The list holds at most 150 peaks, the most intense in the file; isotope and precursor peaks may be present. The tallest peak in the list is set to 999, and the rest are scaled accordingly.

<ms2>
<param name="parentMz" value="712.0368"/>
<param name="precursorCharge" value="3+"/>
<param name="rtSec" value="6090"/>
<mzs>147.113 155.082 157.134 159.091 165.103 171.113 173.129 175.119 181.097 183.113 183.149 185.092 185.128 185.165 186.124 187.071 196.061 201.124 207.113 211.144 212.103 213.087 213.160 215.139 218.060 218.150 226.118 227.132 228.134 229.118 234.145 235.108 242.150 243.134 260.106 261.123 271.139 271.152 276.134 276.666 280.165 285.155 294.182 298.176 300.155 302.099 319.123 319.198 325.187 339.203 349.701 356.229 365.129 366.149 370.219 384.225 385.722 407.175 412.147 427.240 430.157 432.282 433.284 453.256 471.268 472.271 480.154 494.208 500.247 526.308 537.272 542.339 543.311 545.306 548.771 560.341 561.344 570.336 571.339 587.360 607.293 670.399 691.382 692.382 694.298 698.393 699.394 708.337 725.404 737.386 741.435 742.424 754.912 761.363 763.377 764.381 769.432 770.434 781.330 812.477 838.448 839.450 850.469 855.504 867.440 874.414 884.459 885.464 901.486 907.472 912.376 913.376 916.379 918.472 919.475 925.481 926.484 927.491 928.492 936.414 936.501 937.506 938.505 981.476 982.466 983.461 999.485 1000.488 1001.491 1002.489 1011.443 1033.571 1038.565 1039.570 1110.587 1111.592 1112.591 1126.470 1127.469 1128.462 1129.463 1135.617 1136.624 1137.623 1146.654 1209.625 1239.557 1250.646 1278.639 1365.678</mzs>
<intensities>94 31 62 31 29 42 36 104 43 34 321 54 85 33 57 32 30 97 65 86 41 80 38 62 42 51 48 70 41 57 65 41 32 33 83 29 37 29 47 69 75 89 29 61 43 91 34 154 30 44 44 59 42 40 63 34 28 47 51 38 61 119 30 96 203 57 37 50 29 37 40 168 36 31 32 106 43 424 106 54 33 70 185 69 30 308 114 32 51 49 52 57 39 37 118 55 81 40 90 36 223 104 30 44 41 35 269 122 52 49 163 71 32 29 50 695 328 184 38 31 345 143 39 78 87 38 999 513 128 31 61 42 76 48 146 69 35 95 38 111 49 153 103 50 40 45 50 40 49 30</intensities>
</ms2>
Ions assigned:
y1 +K	147.113
y2 +A	218.150
y3 +T	319.198
y4 +L	432.282
y5 +Q	560.341
y6 +M	691.382
y7 +F	838.448
y8 +S	925.481
y9 +I	1038.565
y10 +P	1135.617
y11 +D	1250.646
y12 +D	1365.678
b2 +RN	271.152
b3 +V	370.219
b4 +T	471.268
b5 +V	570.336
b6 +Q	698.393
b6(2+)	349.701
b7 +A	769.432
b8 +D	884.459
b9 +D	999.485
b9(2+)	500.247
b10(2+) +P	548.771
b11 +I	1209.625
y2-NH3	201.124
y5-NH3	543.311
y8-H2O	907.472
b4-H2O	453.256
b4-H2O(2+)	227.132
b5-H2O(2+)	276.666
b8-NH3	867.440
b9-H2O	981.476
b9-NH3	982.466
b12-H2O	1278.639
a5	542.339
a6	670.399
a7	741.435
PI-CO internal	183.149
DP-CO internal	185.092
AD internal	187.071
SF-CO internal	207.113
PI internal	211.144
DP internal	213.087
LT internal	215.139
VQ internal	228.134
SF internal	235.108
QL internal	242.150
MQ internal	260.106
PIS-H2O internal	280.165
PIS internal	298.176
ADD internal	302.099
SFM internal	366.149
FMQ internal	407.175
QADD internal	430.157
SFMQ internal	494.208
y4 iso1	433.284
b4 iso1	472.271
y5 iso1	561.344
b5 iso1	571.339
y6 iso1	692.382
b6 iso1	699.394
b7 iso1	770.434
y7 iso1	839.450
b8 iso1	885.464
y8 iso1	926.484
y8 iso2	927.491
y8 iso3	928.492
b9-NH3 iso1	983.461
b9 iso1	1000.488
b9 iso2	1001.491
b9 iso3	1002.489
y9 iso1	1039.570
y10 iso1	1136.624
y10 iso2	1137.623
Peptide candidates:
- RNVTVQADDPISFMQLTAK 0.99
Modifications: none
Chemical formula: C92H152N26O30S
Precursor mass error: -0.1 ppm
Matched intensity: 68%
Bonds covered: 17 of 18
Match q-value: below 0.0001
Neutral mass: 2133.089 Da
Order not fixed by the main ion series: R1-N2

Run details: The sample was obtained from Dicentrarchus labrax. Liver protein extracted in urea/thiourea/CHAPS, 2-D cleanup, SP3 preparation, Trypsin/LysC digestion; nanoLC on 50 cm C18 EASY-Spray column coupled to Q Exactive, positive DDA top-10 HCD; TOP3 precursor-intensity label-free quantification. Cleavage enzyme: trypsin. Measurements were performed with Q Exactive as the instrument.